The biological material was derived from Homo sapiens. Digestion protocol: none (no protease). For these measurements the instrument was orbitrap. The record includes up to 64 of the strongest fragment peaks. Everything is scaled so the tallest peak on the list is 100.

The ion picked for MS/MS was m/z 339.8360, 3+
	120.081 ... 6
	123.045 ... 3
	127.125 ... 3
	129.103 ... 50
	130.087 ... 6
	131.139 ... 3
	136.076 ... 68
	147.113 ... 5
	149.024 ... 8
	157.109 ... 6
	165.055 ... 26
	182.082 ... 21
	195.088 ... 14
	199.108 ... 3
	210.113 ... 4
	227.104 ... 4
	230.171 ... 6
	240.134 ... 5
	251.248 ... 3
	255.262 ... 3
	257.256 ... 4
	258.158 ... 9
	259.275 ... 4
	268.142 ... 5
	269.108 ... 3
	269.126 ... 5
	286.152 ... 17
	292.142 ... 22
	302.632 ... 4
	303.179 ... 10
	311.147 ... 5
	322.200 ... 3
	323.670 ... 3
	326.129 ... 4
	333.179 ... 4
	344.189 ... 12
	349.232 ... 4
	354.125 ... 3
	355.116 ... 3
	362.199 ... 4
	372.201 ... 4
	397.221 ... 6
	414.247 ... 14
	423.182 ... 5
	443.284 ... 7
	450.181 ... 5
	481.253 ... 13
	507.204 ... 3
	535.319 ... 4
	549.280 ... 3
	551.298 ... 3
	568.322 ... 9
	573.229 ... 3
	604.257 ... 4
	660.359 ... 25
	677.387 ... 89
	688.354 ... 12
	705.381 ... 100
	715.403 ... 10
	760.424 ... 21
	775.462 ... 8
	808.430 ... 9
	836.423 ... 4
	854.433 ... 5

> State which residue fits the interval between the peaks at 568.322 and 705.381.
Subtraction gives 137.059, which matches the residue mass of histidine (H) (137.059).

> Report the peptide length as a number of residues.
Residues: 8.

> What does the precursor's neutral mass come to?
1016.486 Da = 3 × (m/z − 1.00728).

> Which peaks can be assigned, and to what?
| m/z | ion |
|---|---|
| 182.082 | y1 |
| 450.181 | y3 |
| 507.204 | y4 |
| 604.257 | y5 |
| 302.632 | y5²⁺ |
| 286.152 | b2 |
| 414.247 | b3 |
| 568.322 | b5 |
| 705.381 | b6 |
| 836.423 | b7 |
| 268.142 | b2-H2O |
| 269.126 | b2-NH3 |
| 397.221 | b3-NH3 |
| 551.298 | b5-NH3 |
| 688.354 | b6-NH3 |
| 344.189 | b6-H2O²⁺ |
| 258.158 | a2 |
| 677.387 | a6 |
| 808.430 | a7 |
| 195.088 | int GH |
| 269.108 | int HM |
| 292.142 | int PGH |
| 326.129 | int GHM |
| 423.182 | int PGHM |
| 136.076 | imm(Y) |

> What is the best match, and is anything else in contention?
REKPGHMY, firm, 99%